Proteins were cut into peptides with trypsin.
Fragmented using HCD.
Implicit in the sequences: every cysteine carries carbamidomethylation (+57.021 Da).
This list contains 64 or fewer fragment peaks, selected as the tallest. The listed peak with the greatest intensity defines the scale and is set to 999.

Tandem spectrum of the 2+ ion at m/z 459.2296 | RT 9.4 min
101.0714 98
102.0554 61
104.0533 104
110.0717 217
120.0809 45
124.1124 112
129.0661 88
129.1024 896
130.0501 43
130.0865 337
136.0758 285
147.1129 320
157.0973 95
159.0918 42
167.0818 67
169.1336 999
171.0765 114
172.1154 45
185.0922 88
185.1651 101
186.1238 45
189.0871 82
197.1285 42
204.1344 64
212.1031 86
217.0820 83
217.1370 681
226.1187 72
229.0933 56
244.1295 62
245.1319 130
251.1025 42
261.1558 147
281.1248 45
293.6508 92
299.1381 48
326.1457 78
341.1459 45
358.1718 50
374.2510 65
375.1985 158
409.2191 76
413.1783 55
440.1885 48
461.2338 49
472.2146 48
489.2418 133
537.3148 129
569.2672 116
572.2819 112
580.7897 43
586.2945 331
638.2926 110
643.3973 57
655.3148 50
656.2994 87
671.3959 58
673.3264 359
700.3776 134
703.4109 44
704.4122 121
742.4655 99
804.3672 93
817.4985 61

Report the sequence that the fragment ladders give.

From precursor m/z 459.2296 and charge 2+, the neutral mass comes to 916.445 Da.

y series, C-terminal residue first, counted from water plus a proton (19.018):
y1 147.1129: +128.0951 = K
y2 261.1558: +114.0429 = N
y3 375.1985: +114.0427 = N
y4 489.2418: +114.0433 = N
y5 586.2945: +97.0527 = P
y6 673.3264: +87.0319 = S
y7 804.3672: +131.0408 = M
End of the y ladder to MH+: 113.08 = L/I

For the matched peptide, IMSPNNNK, the calculated mass is 916.444 Da. Telling L from I takes more than these masses.

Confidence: high, 99%
Explained peaks: y1-H2O (129.10), a2 (217.14), y6 (673.33), y1-NH3 (130.09), y5 (586.29), y1 (147.11), y3 (375.20), y2 (261.16), y4 (489.24), b2 (245.13), y5-NH3 (569.27), immonium M (104.05), y7 (804.37), y5++ (293.65), y6-NH3 (656.30), int(PNN) (326.15), y2-NH3 (244.13), int(SPNN) (413.18), y6-H2O (655.31), y3-NH3 (358.17), int(PNNN) (440.19), y4-NH3 (472.21)